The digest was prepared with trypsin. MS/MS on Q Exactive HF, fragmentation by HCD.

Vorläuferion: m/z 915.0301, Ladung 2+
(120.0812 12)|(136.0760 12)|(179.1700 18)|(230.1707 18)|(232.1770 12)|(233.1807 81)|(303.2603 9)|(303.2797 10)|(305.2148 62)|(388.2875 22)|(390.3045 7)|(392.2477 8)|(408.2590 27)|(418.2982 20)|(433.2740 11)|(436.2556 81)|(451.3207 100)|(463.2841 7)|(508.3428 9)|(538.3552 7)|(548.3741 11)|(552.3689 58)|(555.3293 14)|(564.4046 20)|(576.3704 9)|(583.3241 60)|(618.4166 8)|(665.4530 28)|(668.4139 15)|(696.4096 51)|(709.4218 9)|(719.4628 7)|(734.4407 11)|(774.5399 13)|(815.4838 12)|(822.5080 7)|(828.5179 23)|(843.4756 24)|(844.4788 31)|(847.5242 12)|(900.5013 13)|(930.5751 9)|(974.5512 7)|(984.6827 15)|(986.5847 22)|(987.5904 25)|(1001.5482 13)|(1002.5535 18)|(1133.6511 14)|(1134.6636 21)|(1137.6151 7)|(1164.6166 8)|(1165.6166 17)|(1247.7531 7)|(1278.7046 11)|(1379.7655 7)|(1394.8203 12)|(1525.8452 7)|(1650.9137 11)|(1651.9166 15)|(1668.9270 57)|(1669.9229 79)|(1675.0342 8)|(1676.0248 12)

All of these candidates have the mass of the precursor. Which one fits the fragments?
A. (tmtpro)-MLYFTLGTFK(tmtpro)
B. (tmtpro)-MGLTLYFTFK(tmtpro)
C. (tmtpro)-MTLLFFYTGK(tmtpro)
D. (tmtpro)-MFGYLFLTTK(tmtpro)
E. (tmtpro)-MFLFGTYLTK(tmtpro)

Candidate E: (tmtpro)-MFLFGTYLTK(tmtpro). Matching the b and y ions to the spectrum gives 2 for A, 2 for B, 3 for C, 4 for D and 13 for E.

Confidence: 99%
Interpreted peaks: 120.08 -> imm F, 136.08 -> imm Y, 305.21 -> intact tag, 408.26 -> a1, 436.26 -> b1, 451.32 -> y1, 552.37 -> y2, 555.33 -> a2, 583.32 -> b2, 665.45 -> y3, 668.41 -> a3, 696.41 -> b3, 815.48 -> a4, 828.52 -> y4, 843.48 -> b4, 900.50 -> b5, 986.58 -> y6, 987.59 -> y6 M+1, 1001.55 -> b6, 1133.65 -> y7, 1164.62 -> b7